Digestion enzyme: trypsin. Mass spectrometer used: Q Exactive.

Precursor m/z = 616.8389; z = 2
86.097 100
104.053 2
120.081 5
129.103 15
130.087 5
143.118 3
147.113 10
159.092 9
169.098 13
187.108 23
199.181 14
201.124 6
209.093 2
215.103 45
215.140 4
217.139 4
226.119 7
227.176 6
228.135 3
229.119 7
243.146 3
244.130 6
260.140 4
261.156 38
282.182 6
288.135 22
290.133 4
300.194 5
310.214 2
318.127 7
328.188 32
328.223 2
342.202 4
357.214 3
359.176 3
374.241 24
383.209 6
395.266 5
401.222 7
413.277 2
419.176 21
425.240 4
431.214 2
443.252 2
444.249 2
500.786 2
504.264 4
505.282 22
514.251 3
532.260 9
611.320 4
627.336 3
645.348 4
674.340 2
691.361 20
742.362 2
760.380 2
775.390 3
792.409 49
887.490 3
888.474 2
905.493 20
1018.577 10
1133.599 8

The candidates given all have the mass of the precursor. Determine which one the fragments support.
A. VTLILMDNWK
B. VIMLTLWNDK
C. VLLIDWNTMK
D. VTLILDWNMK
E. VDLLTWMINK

Option E, VDLLTWMINK. Counting the matched b and y ions gives 3 for A, 2 for B, 2 for C, 3 for D and 11 for E.

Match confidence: confident
Explained peaks: {"y1": 147.113, "y2": 261.156, "y3": 374.241, "y4": 505.282, "y5": 691.361, "y6": 792.409, "y7": 905.493, "y8": 1018.577, "y9": 1133.599, "b2": 215.103, "b3": 328.188, "y1-H2O": 129.103, "y1-NH3": 130.087, "y2-H2O": 243.146, "y2-NH3": 244.130, "y3-NH3": 357.214, "y5-NH3": 674.340, "y6-NH3": 775.390, "y7-H2O": 887.490, "y7-NH3": 888.474, "y7-H2O^2": 444.249, "y8-H2O^2": 500.786, "a2": 187.108, "a3": 300.194, "internal LL-CO": 199.181, "internal DL-CO": 201.124, "internal LT": 215.140, "internal LL": 227.176, "internal IN": 228.135, "internal DL": 229.119, "internal TW-CO": 260.140, "internal TW": 288.135, "internal WM-CO": 290.133, "internal LLT-H2O": 310.214, "internal WM": 318.127, "internal LLT": 328.223, "internal DLL": 342.202, "internal MIN": 359.176, "internal LTW-H2O": 383.209, "internal LTW": 401.222, "internal TWM": 419.176, "internal WMI": 431.214, "internal DLLT": 443.252, "internal LTWM": 532.260, "immonium L/I": 86.097, "immonium M": 104.053, "immonium W": 159.092}